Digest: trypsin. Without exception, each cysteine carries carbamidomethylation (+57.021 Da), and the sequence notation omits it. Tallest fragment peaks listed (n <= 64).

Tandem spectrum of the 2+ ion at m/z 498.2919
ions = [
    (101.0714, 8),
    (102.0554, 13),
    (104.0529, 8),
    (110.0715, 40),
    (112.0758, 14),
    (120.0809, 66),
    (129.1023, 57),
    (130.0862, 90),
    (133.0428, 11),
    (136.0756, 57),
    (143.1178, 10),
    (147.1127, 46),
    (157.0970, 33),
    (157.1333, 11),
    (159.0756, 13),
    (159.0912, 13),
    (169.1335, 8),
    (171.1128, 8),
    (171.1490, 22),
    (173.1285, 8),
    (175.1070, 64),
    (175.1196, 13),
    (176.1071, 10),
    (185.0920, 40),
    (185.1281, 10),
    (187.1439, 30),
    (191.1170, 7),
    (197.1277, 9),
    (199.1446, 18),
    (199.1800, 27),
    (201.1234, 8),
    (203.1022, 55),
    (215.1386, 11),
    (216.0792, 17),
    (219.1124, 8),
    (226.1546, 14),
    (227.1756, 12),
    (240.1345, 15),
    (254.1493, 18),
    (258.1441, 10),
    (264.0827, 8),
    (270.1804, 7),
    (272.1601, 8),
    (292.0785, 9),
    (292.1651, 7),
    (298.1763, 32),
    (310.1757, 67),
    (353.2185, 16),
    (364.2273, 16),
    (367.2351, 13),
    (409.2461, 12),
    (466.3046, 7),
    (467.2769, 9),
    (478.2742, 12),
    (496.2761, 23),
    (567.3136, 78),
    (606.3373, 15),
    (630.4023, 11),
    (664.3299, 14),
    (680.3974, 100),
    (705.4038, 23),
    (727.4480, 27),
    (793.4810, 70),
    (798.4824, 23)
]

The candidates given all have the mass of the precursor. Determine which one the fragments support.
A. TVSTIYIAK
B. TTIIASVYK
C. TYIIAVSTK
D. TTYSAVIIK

B, i.e. TTIIASVYK. Tally of matched b and y ions: 2 for A, 8 for B, 1 for C and 3 for D.

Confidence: 99%
Annotation:
m/z 129.1023: y1-H2O
m/z 130.0862: y1-NH3
m/z 136.0756: imm(Y)
m/z 147.1127: y1
m/z 157.1333: internal IA-CO
m/z 159.0756: internal AS
m/z 175.1070: a2
m/z 185.0920: b2-H2O
m/z 185.1281: internal IA
m/z 187.1439: internal TI-CO
m/z 197.1277: internal TI-H2O
m/z 199.1800: internal II-CO
m/z 203.1022: b2
m/z 215.1386: internal TI
m/z 227.1756: internal II
m/z 240.1345: internal ASV-H2O
m/z 254.1493: internal IAS-H2O
m/z 258.1441: internal ASV
m/z 272.1601: internal IAS
m/z 292.1651: y2-H2O
m/z 298.1763: b3-H2O
m/z 310.1757: y2
m/z 409.2461: y3
m/z 496.2761: y4
m/z 567.3136: y5
m/z 680.3974: y6
m/z 793.4810: y7
Another precursor seems to contribute: VVAPSIIAAR (2+), giving y1 175.1196, b2 199.1446, b3 270.1804, b4 367.2351, y7 727.4480, y8 798.4824